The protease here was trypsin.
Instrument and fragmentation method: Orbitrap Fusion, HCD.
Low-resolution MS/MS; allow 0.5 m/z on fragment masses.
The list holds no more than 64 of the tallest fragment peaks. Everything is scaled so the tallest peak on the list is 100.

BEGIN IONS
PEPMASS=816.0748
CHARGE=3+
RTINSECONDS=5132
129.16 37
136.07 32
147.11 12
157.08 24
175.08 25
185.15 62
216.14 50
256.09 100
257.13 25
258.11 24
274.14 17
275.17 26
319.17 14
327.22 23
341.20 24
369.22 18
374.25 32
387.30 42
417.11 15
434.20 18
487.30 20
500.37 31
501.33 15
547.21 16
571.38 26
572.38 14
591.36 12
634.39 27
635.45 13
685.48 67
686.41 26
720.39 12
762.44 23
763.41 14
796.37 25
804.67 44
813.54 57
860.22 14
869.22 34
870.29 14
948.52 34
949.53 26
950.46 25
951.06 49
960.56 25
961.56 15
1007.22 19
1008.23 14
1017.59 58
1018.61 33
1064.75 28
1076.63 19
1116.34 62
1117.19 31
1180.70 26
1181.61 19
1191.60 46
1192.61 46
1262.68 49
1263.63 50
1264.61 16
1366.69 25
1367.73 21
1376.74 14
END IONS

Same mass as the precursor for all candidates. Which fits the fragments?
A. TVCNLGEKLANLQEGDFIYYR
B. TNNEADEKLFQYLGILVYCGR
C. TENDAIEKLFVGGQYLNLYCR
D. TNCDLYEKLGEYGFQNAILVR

Selected: D, TNCDLYEKLGEYGFQNAILVR.

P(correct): 99%
Peak identities:
m/z 175.08: y1
m/z 274.14: y2
m/z 387.30: y3
m/z 500.37: y4
m/z 571.38: y5
m/z 685.48: y6
m/z 813.54: y7
m/z 960.56: y8
m/z 1017.59: y9
m/z 1180.70: y10
m/z 1366.69: y12
m/z 804.67: y14 2+
m/z 869.22: y15 2+
m/z 1007.22: y17 2+
m/z 1064.75: y18 2+
m/z 1116.34: y19 2+
m/z 216.14: b2
m/z 319.17: b3
m/z 434.20: b4
m/z 547.21: b5
m/z 157.08: y1-H2O
m/z 369.22: y3-H2O
m/z 860.22: y15-H2O 2+
m/z 417.11: b4-NH3
m/z 136.07: immonium Y
m/z 686.41: y6 13C
m/z 961.56: y8 13C
m/z 1018.61: y9 13C
m/z 1181.61: y10 13C
m/z 1367.73: y12 13C